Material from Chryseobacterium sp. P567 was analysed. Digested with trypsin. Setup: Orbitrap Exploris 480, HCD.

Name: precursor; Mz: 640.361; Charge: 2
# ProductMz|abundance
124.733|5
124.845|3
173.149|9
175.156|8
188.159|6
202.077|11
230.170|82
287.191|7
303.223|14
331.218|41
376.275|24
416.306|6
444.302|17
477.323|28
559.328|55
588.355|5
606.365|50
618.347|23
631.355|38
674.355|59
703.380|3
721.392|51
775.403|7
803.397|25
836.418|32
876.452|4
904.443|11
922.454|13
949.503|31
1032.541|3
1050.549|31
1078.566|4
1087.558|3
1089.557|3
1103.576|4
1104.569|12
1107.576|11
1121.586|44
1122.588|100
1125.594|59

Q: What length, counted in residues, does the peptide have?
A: 7 amino acid residues.

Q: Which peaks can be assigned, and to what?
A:
  376.275 y1
  477.323 y2
  606.365 y3
  721.392 y4
  836.418 y5
  949.503 y6
  331.218 b1
  444.302 b2
  559.328 b3
  674.355 b4
  803.397 b5
  904.443 b6
  588.355 y3-H2O
  703.380 y4-H2O
  303.223 a1
  416.306 a2
  775.403 a5
  876.452 a6
  631.355 precursor-H2O++
  230.170 tag ion

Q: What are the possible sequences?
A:
- [+229.1629]-TIDDETK[+229.1629]: 99%

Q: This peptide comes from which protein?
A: DUF2147 domain-containing protein (EG352_10810, A0A1Z3W486, Chryseobacterium indologenes), residues 27 to 33 (other genes whose proteins hold it: 5).

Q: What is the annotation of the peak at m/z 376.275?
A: Peak m/z 376.275 -> y1: the last residue (K), charge 1+.

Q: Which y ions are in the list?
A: y1, y2, y3, y4, y5 and y6.